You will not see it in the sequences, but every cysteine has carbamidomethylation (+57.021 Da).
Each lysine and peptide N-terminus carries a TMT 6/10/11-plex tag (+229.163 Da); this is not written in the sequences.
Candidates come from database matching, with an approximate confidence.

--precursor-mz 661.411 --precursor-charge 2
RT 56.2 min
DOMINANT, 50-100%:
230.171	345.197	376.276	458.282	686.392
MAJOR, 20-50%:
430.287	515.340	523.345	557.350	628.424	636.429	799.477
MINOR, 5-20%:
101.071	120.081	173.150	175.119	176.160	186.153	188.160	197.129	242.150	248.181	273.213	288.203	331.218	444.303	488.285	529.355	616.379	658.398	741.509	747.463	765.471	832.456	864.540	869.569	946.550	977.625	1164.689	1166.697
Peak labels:
376.276  y1
523.345  y2
636.429  y3
765.471  y4
864.540  y5
977.625  y6
345.197  b1
458.282  b2
557.350  b3
686.392  b4
799.477  b5
946.550  b6
747.463  y4-H2O
430.287  a2
529.355  a3
658.398  a4
120.081  Imm-F
230.171  tag ion
Hits: {"DLVELFK": "99%"}
Mods: only the fixed ones
Formula: C57[13C]8H106N10[15N]2O16
Theoretical neutral mass: 1320.8059 Da
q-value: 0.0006
Protein's organism: Mus musculus
Precursor neutral mass: 1320.807 Da
Order not fixed by the main ion series: none

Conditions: Organism(s): Mus musculus. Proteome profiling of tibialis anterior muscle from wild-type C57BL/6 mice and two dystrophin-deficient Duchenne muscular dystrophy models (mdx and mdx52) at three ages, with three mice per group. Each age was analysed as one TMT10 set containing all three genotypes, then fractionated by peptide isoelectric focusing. Conditions of this sample: strain: C57BL/6 background; material: tibialis anterior muscle; health: mixed: healthy and Duchenne muscular dystrophy models; multiplexed genotypes: wild type, mdx, mdx52 (3 mice each); fraction: IEF fraction 37. The digestion used trypsin. The mass spectrometer used was Q Exactive, with HCD as the fragmentation method.